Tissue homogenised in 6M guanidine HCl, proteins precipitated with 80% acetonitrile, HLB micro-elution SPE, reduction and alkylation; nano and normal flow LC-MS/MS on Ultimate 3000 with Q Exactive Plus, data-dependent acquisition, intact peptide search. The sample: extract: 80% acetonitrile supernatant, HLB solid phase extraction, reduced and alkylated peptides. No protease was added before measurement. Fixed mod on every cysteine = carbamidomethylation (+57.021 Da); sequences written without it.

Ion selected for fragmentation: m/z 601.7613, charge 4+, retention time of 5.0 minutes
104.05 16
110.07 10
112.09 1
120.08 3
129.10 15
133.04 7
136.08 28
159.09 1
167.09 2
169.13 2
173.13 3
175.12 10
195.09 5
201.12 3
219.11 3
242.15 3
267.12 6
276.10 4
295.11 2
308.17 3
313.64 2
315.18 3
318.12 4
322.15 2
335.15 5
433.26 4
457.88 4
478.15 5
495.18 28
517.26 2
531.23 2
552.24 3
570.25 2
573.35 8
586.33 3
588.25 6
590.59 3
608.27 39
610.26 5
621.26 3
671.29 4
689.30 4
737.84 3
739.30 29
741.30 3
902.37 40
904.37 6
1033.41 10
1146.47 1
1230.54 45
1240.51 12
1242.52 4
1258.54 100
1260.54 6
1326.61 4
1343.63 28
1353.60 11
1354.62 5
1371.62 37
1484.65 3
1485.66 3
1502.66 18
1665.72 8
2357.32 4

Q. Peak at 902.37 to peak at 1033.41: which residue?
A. Observed difference: 131.04. Matching residue: methionine (M). Residue mass: 131.04.

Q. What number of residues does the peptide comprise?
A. A total of 19 residues.

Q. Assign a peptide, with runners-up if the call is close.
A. ERMNGTCSKGHLMYMLCCR
Certainty: confident

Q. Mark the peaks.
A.
  175.12 y1
  335.15 y2
  495.18 y3
  608.27 y4
  739.30 y5
  902.37 y6
  1033.41 y7
  531.23 b4
  588.25 b5
  689.30 b6
  1258.54 b11
  1371.62 b12
  457.88 b12 3+
  1502.66 b13
  1665.72 b14
  318.12 y2-NH3
  478.15 y3-NH3
  570.25 b5-H2O
  671.29 b6-H2O
  552.24 b10-H2O 2+
  621.26 b11-NH3 2+
  1484.65 b13-H2O
  1230.54 a11
  1343.63 a12
  167.09 int GH-CO
  195.09 int GH
  267.12 int MY-CO
  295.11 int MY
  308.17 int GHL
  104.05 M immonium
  110.07 H immonium
  112.09 R-NH3 immonium
  133.04 C(cam) immonium
  136.08 Y immonium
  1485.66 b13-H2O M+1

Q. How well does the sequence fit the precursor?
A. Calculated m/z 601.7622 implies an error of -1.5 ppm.

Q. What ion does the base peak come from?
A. The peak at m/z 1258.54 belongs to b11, i.e. the first 11 residues (ERMNGTCSKGH), charge 1+.

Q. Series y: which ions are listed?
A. y1, y2, y3, y4, y5, y6 and y7.

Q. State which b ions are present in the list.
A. b4, b5, b6, b11, b12, b13 and b14.